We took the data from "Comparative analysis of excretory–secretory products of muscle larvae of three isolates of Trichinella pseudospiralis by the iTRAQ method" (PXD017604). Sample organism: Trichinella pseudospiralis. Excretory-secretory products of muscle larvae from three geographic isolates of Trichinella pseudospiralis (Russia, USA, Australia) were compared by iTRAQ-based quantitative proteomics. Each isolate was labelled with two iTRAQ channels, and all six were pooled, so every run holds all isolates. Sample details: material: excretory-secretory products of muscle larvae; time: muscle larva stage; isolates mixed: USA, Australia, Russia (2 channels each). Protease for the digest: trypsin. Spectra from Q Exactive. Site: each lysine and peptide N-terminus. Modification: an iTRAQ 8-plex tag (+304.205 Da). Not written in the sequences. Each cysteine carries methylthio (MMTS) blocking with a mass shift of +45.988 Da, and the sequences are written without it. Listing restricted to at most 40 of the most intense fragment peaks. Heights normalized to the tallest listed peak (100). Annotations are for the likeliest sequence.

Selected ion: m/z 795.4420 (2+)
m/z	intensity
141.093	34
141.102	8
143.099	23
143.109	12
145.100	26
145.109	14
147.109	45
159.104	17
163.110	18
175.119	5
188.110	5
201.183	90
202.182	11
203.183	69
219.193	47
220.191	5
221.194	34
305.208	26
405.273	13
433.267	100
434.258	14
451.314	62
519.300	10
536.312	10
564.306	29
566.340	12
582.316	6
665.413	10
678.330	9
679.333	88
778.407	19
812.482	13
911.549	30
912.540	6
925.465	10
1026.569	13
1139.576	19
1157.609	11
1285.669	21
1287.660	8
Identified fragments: 451.314 y1 +K, 566.340 y2 +D, 665.413 y3 +V, 812.482 y4 +F, 911.549 y5 +V, 1026.569 y6 +N(deam), 1157.609 y7 +M, 433.267 b1 +Q, 564.306 b2 +M, 679.333 b3 +N(deam), 778.407 b4 +V, 925.465 b5 +F, 1139.576 b7 +VD, 405.273 a1, 536.312 a2, 305.208 tag ion
First choice: QMN(deam)VFVDK, 0.99
Chemical formula: C57[13C]14H116N16[15N]2O20S; Calculated monoisotopic mass: 1588.8744 Da; Error: -3.1 ppm; Matched intensity: 46%; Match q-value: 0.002; Source protein: Myoglobin (GLBB, A0A0V1HP80); Location: 71-78; Species: Trichinella pseudospiralis; Measured neutral mass: 1588.869 Da; Residues the ladder does not order: none